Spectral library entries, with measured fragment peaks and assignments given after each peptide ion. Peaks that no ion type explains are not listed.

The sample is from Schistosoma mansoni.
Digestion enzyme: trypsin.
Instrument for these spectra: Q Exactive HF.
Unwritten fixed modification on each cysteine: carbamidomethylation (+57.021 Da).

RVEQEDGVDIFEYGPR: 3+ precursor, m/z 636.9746
136.074 [33] [imm Y] 175.119 [24] [y1] 255.144 [12] [y2-NH3] 256.177 [8] [b2] 329.191 [13] [y3]
492.256 [20] [y4] 621.300 [12] [y5] 757.348 [19] [b6] 768.364 [51] [y6] 814.369 [39] [b7]
881.450 [29] [y7] 996.475 [43] [y8] 1028.463 [100] [b9]
Confidence in the match: very high

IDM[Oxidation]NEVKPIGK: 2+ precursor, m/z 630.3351
129.102 [100] [y1-H2O] 130.086 [13] [y1-NH3] 147.112 [10] [y1] 186.123 [6] [y2-H2O] 201.122 [7] [a2]
204.134 [61] [y2] 229.117 [8] [b2] 414.270 [90] [y4] 506.156 [11] [internal-DM[Oxidation]NE] 542.366 [20] [y5]
641.432 [31] [y6] 752.464 [11] [y7-H2O] 770.476 [11] [y7] 884.521 [23] [y8] 967.551 [14] [y9-CH4SO]
Confidence in the match: very high

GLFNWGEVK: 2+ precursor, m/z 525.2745
84.081 [14] [imm K-NH3] 86.097 [100] [imm L/I] 120.081 [80] [imm F] 129.102 [6] [y1-H2O] 130.086 [5] [y1-NH3]
143.118 [59] [a2] 147.113 [13] [y1] 159.091 [10] [imm W] 171.113 [16] [b2] 246.181 [17] [y2]
262.118 [7] [internal-FN] 373.151 [4] [internal-WGE] 432.245 [23] [y4] 487.195 [7] [internal-NWGE] 618.324 [35] [y5]
715.339 [6] [y6-NH3] 732.364 [27] [y6] 879.435 [19] [y7]
Confidence in the match: very high

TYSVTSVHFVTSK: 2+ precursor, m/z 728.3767
110.071 [8] [imm H] 120.081 [2] [imm F] 129.102 [8] [y1-H2O] 130.086 [4] [y1-NH3] 136.075 [12] [imm Y]
147.112 [8] [y1] 159.112 [10] [internal-SV-CO] 187.107 [5] [internal-SV] 234.145 [8] [y2] 237.123 [100] [a2]
265.118 [21] [b2] 270.145 [3] [internal-SVT-H2O] 285.135 [6] [internal-HF] 288.155 [2] [internal-SVT] 334.139 [26] [b3-H2O]
335.191 [14] [y3] 352.151 [15] [b3] 425.217 [3] [internal-TSVH] 433.208 [2] [b4-H2O] 434.262 [7] [y4]
471.233 [3] [internal-SVHF] 581.329 [18] [y5] 718.385 [31] [y6] 817.458 [3] [y7] 904.490 [18] [y8]
987.521 [3] [y9-H2O] 1005.534 [46] [y9] 1022.492 [3] [b9] 1104.598 [11] [y10] 1191.635 [43] [y11]
Confidence in the match: very high